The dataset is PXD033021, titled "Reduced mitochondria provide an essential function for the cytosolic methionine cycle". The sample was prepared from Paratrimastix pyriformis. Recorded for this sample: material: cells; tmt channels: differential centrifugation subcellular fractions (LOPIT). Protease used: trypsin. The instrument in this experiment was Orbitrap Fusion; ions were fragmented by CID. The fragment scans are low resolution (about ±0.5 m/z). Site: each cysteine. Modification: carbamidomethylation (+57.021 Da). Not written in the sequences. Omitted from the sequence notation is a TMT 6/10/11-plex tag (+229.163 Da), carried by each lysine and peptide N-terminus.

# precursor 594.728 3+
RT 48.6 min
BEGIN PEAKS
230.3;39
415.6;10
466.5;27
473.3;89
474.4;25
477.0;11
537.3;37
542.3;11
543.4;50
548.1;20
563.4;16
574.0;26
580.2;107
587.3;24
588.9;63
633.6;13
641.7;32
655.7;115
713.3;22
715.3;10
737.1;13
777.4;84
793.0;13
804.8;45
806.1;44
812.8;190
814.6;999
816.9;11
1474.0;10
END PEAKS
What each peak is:
- y2+, 473.3
- y4++, 466.5
- b1+, 587.3
- b5++, 655.7
- precursor-H2O+++, 588.9
- y2+ iso1, 474.4
Assignment: KTYTKPK
Probability correct: 0.90
Other possibilities: -
Formula: C72[13C]16H148N14[15N]4O19
Calculated mass: 1781.1586 Da
Intensity explained: 16%
Bonds covered: 3 of 6
From protein: 40S ribosomal protein S27a (PAPYR_4558, A0ABQ8UM12)
Position in protein: 27-33
Taxon: Paratrimastix pyriformis
Precursor neutral mass: 1781.162 Da